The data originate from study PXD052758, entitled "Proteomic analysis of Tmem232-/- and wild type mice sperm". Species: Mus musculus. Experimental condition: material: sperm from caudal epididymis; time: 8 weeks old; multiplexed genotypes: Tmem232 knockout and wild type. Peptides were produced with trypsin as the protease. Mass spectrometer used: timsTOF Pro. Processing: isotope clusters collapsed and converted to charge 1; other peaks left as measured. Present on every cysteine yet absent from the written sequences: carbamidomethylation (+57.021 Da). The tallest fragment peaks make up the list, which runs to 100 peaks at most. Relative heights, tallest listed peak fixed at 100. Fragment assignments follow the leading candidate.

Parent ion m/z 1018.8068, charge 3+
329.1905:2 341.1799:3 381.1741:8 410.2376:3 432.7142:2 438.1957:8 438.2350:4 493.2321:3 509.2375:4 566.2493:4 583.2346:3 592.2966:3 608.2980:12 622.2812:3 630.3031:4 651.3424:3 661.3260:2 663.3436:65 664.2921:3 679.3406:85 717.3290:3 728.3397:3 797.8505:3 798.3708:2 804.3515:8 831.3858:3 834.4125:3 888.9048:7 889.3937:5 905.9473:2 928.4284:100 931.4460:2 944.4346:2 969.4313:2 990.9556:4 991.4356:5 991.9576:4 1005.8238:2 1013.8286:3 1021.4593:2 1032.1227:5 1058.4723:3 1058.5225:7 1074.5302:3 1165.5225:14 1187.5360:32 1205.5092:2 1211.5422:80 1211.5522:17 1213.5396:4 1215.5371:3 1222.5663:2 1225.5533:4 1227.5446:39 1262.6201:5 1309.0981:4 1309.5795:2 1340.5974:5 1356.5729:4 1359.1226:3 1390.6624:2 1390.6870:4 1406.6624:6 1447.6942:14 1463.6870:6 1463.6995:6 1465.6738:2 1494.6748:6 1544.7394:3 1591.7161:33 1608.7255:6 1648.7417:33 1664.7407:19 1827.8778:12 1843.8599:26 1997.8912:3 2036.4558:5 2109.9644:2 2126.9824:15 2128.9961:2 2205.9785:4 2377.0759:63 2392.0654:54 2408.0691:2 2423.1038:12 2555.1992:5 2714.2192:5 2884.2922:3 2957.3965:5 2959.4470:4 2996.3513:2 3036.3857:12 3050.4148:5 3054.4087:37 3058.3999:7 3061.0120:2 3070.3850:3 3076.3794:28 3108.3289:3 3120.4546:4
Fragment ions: 329.1905 (y3 +GPR) | 630.3031 (y6 +GPM(ox)) | 717.3290 (y7 +S) | 831.3858 (y9 +GG) | 928.4284 (y10 +P) | 1211.5522 (y13 +PGE) | 1340.5974 (y14 +E) | 1494.6748 (y16 +PG) | 1591.7161 (y17 +P) | 1648.7417 (y18 +G) | 888.9048 (y19^2 +Q) | 990.9556 (y21^2 +GF) | 2205.9785 (y23 +PQ) | 1309.0981 (y28^2) | 2714.2192 (y29 +P) | 2884.2922 (y31 +P(ox)G) | 341.1799 (b4) | 438.2350 (b5 +P) | 608.2980 (b7 +P(ox)G) | 679.3406 (b8 +A) | 1074.5302 (b12) | 1406.6624 (b15 +GFQ) | 1463.6870 (b16 +G) | 1843.8599 (b20) | 2126.9824 (b23 +PGE) | 1215.5371 (y26-17^2) | 661.3260 (b8-18) | 2109.9644 (b23-17) | 2408.0691 (b27-17) | 410.2376 (a5) | 651.3424 (a8) | 3054.4087 (parent) | 381.1741 (internal P(ox)GPP(ox)) | 438.1957 (internal P(ox)GPP(ox)G) | 509.2375 (internal P(ox)GPP(ox)GA)
Candidates:
1. GLP(ox)GPP(ox)GAP(ox)GPQGFQGPPGEPGEPGGSGPM(ox)GPR, 70%
2. other, 30%